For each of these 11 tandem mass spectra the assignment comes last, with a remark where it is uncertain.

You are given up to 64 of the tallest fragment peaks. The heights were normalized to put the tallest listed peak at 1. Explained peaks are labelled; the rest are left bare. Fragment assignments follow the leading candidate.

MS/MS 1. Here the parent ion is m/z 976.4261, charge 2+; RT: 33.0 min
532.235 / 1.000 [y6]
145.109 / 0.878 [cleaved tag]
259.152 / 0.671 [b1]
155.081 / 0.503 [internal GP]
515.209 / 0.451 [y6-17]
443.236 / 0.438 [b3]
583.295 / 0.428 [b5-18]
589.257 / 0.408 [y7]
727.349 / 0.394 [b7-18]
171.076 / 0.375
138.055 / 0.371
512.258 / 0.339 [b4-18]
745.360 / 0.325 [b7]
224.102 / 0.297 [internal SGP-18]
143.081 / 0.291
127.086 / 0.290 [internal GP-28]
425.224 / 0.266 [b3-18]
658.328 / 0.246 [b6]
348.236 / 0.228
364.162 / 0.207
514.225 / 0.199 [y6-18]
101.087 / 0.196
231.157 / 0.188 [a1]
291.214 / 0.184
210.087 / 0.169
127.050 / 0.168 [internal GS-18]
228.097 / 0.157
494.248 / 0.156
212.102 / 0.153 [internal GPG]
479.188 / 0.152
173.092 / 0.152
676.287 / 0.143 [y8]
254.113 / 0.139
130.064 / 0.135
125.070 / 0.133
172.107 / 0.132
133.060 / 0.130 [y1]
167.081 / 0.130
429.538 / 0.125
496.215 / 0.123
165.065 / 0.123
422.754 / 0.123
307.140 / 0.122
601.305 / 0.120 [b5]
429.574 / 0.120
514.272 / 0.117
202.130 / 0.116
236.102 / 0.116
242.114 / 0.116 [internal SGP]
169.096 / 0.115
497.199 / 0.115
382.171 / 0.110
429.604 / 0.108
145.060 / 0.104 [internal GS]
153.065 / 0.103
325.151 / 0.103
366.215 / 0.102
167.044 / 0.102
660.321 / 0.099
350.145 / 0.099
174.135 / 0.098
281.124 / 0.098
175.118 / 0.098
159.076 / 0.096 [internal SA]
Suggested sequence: (itraq4)-NPSSAGSWNSGSSGPGSTGN
Match confidence: good, 90%

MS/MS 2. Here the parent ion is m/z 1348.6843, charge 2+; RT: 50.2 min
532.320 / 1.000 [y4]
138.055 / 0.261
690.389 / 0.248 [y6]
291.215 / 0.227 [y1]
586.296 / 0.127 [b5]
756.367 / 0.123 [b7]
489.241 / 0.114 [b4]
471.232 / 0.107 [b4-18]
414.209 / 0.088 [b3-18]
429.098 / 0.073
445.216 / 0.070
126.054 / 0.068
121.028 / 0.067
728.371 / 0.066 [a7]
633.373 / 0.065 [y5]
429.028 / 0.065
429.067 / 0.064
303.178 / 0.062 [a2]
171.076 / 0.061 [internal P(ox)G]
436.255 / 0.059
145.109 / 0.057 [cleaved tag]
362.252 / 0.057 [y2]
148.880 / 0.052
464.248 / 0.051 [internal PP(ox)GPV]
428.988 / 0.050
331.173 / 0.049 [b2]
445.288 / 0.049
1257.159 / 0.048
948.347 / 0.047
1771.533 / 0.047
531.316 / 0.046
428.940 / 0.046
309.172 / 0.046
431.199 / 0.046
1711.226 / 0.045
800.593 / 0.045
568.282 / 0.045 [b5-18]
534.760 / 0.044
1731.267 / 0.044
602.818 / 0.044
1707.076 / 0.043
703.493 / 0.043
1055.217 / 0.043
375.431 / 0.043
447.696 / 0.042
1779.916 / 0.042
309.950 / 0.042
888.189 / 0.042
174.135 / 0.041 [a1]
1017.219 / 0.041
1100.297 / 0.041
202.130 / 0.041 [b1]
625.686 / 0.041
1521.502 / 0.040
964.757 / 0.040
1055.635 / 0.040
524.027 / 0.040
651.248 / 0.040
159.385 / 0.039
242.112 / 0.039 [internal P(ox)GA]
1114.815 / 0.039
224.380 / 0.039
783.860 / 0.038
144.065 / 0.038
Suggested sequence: (itraq4)-GETGPP(ox)GPVGSP(ox)GLP(ox)GAIGTDGTP(ox)GAK(itraq4)
Match confidence: speculative, 35%

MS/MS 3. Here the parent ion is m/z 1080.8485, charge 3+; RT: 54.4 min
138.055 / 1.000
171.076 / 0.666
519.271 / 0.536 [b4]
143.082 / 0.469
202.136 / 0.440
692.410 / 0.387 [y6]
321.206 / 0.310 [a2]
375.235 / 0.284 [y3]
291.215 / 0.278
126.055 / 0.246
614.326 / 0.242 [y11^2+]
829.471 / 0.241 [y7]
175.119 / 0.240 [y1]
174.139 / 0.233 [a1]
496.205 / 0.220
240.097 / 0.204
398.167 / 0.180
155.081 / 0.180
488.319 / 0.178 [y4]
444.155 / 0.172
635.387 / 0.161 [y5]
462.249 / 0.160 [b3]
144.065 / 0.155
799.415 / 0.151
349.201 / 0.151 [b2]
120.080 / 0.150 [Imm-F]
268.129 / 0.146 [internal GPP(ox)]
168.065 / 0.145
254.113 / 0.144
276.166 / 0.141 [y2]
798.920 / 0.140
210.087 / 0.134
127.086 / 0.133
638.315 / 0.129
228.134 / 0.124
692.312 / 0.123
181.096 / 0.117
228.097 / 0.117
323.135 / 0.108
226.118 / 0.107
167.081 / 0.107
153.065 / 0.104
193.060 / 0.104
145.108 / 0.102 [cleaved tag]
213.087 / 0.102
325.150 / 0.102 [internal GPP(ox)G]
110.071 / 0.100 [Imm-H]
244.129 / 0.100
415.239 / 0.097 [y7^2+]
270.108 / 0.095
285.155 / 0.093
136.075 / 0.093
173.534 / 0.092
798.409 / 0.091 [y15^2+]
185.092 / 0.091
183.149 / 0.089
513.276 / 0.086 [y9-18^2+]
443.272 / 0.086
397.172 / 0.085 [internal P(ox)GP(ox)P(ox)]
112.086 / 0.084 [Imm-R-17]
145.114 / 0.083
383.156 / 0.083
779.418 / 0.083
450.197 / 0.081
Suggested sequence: (itraq4)-GFP(ox)GP(ox)P(ox)GP(ox)DGLP(ox)GSMGPP(ox)GTPSVDHGFLVTR
Match confidence: speculative, 20%
Could also be: (itraq4)-GFP(ox)GP(ox)P(ox)GPDGLP(ox)GSMGP(ox)P(ox)GTPSVDHGFLVTR (speculative, 5%); (itraq4)-GFP(ox)GPP(ox)GP(ox)DGLP(ox)GSMGP(ox)P(ox)GTPSVDHGFLVTR (speculative, 5%)
The site of the modification is ambiguous.

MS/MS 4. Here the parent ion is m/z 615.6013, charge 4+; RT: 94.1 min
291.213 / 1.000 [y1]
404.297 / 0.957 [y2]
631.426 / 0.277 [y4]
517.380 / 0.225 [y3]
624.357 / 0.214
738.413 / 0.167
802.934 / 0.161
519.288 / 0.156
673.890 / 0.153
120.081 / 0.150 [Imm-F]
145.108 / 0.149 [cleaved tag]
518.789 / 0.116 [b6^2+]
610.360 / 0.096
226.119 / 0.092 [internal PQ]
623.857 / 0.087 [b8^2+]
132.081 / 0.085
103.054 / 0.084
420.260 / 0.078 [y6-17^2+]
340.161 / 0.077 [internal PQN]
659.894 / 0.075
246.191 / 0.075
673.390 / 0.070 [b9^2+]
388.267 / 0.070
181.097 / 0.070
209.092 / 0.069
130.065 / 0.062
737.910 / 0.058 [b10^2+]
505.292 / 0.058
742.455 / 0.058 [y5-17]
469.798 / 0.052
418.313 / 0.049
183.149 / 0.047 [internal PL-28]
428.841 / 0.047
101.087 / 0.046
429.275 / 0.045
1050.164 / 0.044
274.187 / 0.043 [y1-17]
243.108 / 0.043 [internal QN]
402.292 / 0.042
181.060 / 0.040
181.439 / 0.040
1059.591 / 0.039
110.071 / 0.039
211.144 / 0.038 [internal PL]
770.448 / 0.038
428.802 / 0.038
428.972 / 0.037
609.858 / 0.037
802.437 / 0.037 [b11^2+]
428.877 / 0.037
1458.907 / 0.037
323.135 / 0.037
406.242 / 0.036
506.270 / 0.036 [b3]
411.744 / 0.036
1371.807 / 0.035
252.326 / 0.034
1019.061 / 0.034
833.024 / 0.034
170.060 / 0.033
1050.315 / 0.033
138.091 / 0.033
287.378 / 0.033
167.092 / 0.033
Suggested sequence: (itraq4)-VFDE(-h2o)FK(itraq4)PLVEEPQNLIK(itraq4)
Match confidence: fair, 80%
Could also be: (itraq4)-VFD(-h2o)EFK(itraq4)PLVEEPQNLIK(itraq4) (speculative, 5%)
The site of the modification is ambiguous.

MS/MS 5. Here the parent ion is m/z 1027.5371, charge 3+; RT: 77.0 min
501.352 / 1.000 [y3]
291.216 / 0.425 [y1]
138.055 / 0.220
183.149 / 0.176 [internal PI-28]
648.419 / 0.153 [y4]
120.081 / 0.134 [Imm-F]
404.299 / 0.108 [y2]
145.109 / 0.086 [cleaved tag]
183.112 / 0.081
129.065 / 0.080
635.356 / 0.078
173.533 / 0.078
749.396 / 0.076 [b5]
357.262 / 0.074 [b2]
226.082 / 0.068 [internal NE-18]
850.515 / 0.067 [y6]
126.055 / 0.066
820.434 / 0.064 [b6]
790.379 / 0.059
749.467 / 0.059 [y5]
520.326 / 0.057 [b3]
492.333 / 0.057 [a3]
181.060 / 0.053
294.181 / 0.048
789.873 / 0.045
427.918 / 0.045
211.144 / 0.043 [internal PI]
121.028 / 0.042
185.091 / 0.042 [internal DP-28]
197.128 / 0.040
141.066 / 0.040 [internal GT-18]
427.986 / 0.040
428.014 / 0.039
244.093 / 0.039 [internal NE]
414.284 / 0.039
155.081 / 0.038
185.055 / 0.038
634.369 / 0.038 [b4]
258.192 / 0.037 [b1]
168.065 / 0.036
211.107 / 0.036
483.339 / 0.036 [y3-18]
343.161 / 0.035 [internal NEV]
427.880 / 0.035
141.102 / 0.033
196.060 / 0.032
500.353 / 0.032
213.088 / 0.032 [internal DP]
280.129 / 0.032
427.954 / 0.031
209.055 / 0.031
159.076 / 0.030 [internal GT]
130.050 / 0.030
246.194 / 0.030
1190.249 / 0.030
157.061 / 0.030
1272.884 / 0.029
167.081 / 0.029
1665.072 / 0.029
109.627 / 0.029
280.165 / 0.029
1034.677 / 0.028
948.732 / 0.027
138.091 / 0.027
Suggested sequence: (itraq4)-IVYNN(deam)ADGTEINEVEVDPITTFPLK(itraq4)
Match confidence: tentative, 50%
Could also be: (itraq4)-IVYN(deam)NADGTEINEVEVDPITTFPLK(itraq4) (tentative, 45%)
The site of the modification is ambiguous.

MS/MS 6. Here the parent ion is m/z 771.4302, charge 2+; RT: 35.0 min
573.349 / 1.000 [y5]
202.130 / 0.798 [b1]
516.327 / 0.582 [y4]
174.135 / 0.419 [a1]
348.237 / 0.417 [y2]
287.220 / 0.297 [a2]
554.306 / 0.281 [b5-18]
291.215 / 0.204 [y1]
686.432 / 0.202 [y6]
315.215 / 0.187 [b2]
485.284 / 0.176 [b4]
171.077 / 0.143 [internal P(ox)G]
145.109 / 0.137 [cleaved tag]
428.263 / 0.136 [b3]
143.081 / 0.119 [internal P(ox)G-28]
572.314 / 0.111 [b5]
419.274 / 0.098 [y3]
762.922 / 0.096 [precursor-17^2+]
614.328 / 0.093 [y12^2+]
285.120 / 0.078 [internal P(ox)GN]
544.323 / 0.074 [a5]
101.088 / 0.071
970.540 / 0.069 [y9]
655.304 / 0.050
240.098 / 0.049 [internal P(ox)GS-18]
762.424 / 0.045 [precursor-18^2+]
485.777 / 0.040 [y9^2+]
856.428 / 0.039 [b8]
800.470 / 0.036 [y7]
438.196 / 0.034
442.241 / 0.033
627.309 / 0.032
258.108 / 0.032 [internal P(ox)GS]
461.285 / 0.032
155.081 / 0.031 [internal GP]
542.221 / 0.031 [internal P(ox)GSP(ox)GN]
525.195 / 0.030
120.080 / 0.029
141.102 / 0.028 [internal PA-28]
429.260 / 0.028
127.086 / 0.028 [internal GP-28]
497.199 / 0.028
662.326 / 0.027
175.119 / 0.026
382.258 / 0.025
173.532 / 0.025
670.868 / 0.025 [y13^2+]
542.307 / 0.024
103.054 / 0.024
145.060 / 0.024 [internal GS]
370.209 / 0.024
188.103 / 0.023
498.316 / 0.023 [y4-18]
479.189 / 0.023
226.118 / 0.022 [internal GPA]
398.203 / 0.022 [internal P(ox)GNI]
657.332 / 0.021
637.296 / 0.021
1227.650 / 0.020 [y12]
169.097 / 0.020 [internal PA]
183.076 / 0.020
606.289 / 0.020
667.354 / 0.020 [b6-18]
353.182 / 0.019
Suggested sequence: (itraq4)-GLP(ox)GSP(ox)GNIGPAGK(itraq4)
Match confidence: fair, 75%

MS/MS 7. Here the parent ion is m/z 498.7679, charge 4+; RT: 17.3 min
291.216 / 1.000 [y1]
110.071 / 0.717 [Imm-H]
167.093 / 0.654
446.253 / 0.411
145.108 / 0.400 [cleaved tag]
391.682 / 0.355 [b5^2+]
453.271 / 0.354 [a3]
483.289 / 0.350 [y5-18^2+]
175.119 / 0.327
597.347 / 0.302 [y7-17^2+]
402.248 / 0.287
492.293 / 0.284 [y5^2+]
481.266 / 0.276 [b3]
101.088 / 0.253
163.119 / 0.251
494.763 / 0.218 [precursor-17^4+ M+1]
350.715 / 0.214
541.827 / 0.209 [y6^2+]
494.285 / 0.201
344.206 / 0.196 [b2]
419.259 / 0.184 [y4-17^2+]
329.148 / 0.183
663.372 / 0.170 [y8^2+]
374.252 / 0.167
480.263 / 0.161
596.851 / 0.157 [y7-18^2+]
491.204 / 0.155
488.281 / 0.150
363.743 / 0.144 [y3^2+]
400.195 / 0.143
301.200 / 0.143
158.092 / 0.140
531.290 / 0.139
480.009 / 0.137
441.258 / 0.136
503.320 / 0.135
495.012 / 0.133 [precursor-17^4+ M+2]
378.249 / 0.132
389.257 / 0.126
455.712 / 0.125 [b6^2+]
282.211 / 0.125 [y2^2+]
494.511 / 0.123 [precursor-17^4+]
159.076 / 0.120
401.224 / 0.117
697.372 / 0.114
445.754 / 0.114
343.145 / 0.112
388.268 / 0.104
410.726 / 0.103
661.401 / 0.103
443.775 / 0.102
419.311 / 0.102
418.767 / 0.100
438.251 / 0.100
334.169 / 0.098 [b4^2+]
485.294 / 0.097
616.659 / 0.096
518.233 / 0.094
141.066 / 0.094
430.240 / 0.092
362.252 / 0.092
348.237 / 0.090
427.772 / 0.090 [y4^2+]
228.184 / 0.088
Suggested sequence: (itraq4)-AQHE(cam)DQVEQYK(itraq4)K(itraq4)
Match confidence: tentative, 60%
Could also be: (itraq4)-AQH(cam)EDQVEQYK(itraq4)K(itraq4) (speculative, 10%)
The site of the modification is ambiguous.

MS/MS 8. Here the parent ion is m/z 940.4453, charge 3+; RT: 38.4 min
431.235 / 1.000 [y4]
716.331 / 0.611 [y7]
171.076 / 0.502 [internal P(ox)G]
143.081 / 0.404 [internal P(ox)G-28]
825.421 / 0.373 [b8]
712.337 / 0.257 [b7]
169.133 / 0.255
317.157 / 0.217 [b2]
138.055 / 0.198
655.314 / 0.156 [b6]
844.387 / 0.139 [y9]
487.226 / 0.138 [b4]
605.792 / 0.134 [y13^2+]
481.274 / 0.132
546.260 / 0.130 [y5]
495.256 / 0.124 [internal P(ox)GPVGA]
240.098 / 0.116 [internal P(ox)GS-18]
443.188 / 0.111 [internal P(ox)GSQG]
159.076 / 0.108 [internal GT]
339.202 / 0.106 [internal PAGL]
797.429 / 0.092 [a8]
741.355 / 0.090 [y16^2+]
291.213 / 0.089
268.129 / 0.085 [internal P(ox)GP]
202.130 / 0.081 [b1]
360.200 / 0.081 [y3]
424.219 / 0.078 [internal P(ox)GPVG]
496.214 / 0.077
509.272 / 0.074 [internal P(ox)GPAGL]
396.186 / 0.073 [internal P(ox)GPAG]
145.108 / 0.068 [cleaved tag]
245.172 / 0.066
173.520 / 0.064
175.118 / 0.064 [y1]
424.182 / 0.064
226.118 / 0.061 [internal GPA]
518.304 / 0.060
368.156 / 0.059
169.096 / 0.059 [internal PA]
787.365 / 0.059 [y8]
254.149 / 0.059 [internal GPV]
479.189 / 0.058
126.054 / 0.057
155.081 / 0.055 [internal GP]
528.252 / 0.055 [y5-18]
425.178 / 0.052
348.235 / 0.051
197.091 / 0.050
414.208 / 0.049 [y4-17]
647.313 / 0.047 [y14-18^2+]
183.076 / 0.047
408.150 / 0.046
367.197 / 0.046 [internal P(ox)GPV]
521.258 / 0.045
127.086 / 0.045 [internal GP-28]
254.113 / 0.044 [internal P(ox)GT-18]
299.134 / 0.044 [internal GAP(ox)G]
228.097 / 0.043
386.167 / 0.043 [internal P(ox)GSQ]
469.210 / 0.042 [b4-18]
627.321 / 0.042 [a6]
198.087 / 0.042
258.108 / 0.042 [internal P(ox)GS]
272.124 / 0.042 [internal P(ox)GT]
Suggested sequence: (itraq4)-GDP(ox)GPAGLP(ox)GSQGAP(ox)GTP(ox)GPVGAP(ox)GDAGQR
Match confidence: fair, 65%

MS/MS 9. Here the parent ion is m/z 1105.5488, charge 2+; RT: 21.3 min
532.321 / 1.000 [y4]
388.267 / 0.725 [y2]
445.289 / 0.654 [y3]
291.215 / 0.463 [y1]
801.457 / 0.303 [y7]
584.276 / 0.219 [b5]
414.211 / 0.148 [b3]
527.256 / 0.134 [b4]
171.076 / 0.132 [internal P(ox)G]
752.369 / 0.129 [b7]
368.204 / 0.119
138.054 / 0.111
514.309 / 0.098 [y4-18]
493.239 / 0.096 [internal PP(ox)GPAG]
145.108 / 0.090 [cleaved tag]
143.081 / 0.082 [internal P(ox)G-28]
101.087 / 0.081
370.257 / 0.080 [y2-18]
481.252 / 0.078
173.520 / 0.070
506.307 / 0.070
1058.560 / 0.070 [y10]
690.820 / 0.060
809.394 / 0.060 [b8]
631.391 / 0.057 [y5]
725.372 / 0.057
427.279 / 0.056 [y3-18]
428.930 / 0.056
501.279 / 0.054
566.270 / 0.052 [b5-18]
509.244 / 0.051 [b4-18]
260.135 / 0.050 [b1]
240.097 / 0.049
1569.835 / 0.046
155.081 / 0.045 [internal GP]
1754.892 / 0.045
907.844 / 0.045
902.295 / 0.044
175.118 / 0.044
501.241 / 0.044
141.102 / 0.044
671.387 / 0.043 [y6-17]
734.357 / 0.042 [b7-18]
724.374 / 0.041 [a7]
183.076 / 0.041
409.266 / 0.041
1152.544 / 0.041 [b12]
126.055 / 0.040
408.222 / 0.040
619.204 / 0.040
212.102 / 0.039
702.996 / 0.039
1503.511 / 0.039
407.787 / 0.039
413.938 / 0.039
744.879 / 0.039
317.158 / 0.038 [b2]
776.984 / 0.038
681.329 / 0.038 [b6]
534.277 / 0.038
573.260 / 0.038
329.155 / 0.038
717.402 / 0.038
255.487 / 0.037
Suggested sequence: (itraq4)-DGPP(ox)GPAGNTGAP(ox)GSP(ox)GVSGPK(itraq4)
Match confidence: fair, 75%

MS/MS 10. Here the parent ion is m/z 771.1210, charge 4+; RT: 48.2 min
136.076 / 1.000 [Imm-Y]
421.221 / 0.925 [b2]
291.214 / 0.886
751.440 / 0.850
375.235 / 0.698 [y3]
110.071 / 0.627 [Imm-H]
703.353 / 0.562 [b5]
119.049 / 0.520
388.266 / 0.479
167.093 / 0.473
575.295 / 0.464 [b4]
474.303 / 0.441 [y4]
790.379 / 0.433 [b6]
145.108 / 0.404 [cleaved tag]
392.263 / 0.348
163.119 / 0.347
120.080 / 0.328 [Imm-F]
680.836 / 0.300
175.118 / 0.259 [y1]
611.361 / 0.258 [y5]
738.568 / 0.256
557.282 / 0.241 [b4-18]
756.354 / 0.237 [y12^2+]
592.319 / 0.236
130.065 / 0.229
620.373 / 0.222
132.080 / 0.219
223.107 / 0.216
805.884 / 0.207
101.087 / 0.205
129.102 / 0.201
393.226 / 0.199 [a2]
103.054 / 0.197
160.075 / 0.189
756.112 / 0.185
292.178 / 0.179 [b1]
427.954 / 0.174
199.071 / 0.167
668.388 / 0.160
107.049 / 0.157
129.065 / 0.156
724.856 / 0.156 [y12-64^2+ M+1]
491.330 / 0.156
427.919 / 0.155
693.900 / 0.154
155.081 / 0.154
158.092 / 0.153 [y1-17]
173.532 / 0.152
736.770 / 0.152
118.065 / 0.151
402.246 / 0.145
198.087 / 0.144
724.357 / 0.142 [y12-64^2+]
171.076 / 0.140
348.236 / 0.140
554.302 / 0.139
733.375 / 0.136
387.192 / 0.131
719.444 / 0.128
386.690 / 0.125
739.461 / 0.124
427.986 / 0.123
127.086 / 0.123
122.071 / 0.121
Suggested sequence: (itraq4)-FEPGQSYAGVVQYSH(cam)SQM(ox)QEHVSLR
Match confidence: speculative, 15%
Could also be: (itraq4)-FEPGQSYAGVVQYSHSQM(ox)QEH(cam)VSLR (speculative, 15%); (itraq4)-FEPGQSYAGVVQYSHSQM(ox)QE(cam)HVSLR (speculative, 5%)
The site of the modification is ambiguous.

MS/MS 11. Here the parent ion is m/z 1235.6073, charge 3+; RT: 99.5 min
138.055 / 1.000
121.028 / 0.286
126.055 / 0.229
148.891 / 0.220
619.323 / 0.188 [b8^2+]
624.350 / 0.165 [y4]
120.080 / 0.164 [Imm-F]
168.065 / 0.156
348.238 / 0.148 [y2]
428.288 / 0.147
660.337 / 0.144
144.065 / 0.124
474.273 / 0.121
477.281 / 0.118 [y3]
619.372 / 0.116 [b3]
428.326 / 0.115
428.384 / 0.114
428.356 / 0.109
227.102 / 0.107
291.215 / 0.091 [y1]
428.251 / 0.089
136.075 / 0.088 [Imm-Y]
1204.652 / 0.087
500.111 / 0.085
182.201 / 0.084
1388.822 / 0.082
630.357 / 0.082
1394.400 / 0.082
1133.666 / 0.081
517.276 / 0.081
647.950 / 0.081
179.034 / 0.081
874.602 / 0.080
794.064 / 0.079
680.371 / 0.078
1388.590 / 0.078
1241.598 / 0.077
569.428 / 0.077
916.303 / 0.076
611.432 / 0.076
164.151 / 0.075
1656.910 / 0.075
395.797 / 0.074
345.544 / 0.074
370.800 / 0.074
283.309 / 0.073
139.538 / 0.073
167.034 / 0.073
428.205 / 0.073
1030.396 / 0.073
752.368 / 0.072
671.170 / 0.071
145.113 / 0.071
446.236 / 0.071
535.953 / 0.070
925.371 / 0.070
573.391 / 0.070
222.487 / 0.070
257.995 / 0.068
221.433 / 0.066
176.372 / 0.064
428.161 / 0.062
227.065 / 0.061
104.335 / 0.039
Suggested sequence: (itraq4)-K(itraq4)SDLFQDDLYPDTAGPEAALEAEEWFEGK(itraq4) isolated at M+1
Match confidence: tentative, 60%

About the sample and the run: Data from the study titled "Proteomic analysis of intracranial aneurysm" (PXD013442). The sample was obtained from Homo sapiens. Experimental condition: material: brain vessel tissue; groups in itraq mix: control and three intracranial aneurysm subgroups (pooled). The enzyme used for digestion was trypsin. The instrument in this experiment was LTQ Orbitrap; ions were fragmented by HCD.